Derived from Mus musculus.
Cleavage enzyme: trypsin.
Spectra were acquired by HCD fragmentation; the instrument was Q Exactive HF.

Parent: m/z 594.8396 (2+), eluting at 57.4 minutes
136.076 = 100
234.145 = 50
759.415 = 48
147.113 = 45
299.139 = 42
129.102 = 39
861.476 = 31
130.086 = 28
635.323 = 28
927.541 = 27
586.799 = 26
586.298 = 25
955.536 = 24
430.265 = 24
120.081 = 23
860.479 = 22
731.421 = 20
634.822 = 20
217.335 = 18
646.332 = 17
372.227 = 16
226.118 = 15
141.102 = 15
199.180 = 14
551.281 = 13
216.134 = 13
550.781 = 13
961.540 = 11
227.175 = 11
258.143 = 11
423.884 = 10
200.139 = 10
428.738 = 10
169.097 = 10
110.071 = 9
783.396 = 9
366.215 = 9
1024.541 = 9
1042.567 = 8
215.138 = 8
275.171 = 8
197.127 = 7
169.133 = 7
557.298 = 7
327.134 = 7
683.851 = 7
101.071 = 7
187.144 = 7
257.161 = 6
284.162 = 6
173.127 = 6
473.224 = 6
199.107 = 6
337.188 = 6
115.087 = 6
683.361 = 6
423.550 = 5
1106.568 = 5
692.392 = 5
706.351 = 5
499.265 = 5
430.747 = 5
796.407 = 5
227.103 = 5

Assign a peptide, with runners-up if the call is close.
1) NIDRFIPVSK	99%

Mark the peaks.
{"120.081": "imm F", "129.102": "y1-H2O", "130.086": "y1-NH3", "147.113": "y1", "200.139": "a2", "216.134": "y2-H2O", "234.145": "y2", "284.162": "int(PVS)", "428.738": "b7^2+", "430.265": "y4", "499.265": "b4", "646.332": "b5", "731.421": "a6", "759.415": "b6", "927.541": "a8", "955.536": "b8", "961.540": "y8", "1042.567": "b9"}

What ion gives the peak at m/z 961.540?
m/z 961.540 is y8: the last 8 residues (DRFIPVSK), charge 1+.